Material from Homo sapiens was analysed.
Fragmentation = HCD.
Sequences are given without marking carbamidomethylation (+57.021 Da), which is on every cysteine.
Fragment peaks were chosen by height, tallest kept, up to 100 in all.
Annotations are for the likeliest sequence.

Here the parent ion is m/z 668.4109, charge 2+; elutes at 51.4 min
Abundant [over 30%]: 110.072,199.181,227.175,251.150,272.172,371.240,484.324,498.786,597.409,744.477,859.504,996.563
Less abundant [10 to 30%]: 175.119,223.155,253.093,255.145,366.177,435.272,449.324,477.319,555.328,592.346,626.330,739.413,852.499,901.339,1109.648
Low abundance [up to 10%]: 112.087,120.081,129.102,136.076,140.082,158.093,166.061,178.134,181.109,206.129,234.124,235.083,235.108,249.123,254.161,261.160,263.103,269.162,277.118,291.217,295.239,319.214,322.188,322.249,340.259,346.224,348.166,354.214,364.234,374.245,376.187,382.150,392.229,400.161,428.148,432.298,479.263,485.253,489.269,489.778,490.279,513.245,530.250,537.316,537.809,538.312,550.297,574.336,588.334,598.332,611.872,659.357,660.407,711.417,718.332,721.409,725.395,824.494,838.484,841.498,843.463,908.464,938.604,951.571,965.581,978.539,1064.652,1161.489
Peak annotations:
175.119 y1 +R
272.172 y2 +P
371.240 y3 +V
484.324 y4 +L
597.409 y5 +L
744.477 y6 +F
859.504 y7 +D
996.563 y8 +H
498.786 y8²⁺
1109.648 y9 +L
555.328 y9²⁺
611.872 y10²⁺ +L
227.175 b2 +IL
340.259 b3 +L
477.319 b4 +H
592.346 b5 +D
739.413 b6 +F
852.499 b7 +L
965.581 b8 +L
1064.652 b9 +V
158.093 y1-NH3
254.161 y2-H2O
255.145 y2-NH3
354.214 y3-NH3
841.498 y7-H2O
489.778 y8-H2O²⁺
322.249 b3-H2O
574.336 b5-H2O
721.409 b6-H2O
199.181 a2
449.324 a4
711.417 a6
223.155 internal LH-CO
235.108 internal DF-CO
251.150 internal LH
253.093 internal HD
261.160 internal FL
263.103 internal DF
364.234 internal LLH
366.177 internal LHD
374.245 internal FLL
376.187 internal DFL
400.161 internal HDF
479.263 internal LLHD
489.269 internal DFLL
513.245 internal LHDF
110.072 Imm-H
112.087 Imm-R-NH3
120.081 Imm-F
Candidate: ILLHDFLLVPR
Estimated confidence: 99%
Alternatives: none
Modified residues: none | Molecular formula: C65H106N16O14 | Theoretical neutral mass: 1334.8074 Da | Share of listed intensity explained: 84% | Cleavages seen: 10 of 10 | Source protein: Lysosomal alpha-glucosidase (GAA, P10253) | Residues: 30-40 | Taxon: Homo sapiens | Neutral mass: 1334.807 Da | Residues whose order the peaks leave open: none